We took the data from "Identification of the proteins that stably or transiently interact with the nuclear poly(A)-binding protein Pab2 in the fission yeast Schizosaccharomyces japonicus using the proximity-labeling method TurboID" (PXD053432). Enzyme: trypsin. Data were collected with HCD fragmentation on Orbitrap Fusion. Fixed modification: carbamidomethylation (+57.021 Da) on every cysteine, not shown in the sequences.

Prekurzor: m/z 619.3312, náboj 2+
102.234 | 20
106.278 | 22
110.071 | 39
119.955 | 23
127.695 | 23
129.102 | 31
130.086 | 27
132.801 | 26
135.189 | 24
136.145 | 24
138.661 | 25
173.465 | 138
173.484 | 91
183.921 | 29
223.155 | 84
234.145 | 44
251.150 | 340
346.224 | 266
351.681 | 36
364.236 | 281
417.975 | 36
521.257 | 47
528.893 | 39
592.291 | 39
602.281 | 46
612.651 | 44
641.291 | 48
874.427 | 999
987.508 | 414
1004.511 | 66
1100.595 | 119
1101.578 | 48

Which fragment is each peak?
mz,ion
234.145,y(2)
521.257,y(5)
592.291,y(6)
874.427,y(9)
987.508,y(10)
1100.595,y(11)
251.150,b(2)
364.236,b(3)
1004.511,b(10)
129.102,y(1)-H2O
130.086,y(1)-NH3
346.224,b(3)-H2O
223.155,a(2)
110.071,imm(H)

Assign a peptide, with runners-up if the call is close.
HLIPNAASAESK
P(correct): 99%